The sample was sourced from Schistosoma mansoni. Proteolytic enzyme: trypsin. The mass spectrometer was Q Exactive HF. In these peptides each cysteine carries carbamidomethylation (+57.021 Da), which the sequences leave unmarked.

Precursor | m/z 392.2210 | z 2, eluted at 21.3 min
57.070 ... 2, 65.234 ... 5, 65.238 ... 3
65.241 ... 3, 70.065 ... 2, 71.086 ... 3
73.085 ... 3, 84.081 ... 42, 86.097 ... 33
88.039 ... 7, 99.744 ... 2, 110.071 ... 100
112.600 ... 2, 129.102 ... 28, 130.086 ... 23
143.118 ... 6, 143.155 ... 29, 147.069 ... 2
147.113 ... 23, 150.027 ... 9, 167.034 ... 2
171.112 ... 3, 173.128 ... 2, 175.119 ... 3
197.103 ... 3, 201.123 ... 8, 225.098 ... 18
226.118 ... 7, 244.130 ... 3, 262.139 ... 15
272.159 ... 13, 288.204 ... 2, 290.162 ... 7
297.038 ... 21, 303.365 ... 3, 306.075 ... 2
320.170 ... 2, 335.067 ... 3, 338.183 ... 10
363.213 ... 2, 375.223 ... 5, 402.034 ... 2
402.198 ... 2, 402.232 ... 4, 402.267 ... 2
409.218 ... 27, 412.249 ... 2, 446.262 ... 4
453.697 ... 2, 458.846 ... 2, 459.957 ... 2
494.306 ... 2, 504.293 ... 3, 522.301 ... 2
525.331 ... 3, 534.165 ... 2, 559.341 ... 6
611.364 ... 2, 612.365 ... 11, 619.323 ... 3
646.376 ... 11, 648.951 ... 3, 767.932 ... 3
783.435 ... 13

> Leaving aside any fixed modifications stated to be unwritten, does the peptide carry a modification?
No reportable modification.

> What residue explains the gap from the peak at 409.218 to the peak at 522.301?
Gap of 113.083 observed, consistent with residue mass 113.084 for leucine or isoleucine (L/I).

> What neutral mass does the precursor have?
782.427 Da, from (m/z − 1.00728) × 2.

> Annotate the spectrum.
84.081 imm. K-NH3, 86.097 imm. L/I, 88.039 imm. D, 110.071 imm. H, 129.102 y1-H2O, 130.086 y1-NH3, 147.113 y1, 173.128 internal-SL-CO, 197.103 a2, 201.123 internal-SL, 225.098 b2, 244.130 y2-H2O, 262.139 y2, 272.159 internal-SLA, 320.170 b3-H2O, 338.183 b3, 375.223 y3, 409.218 b4, 446.262 y4, 494.306 a5, 504.293 b5-H2O, 522.301 b5, 559.341 y5, 619.323 b6-H2O, 646.376 y6, 783.435 parent

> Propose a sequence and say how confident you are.
HSLALDK 99%

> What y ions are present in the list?
y1, y2, y3, y4, y5 and y6.

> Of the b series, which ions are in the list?
b2, b3, b4 and b5.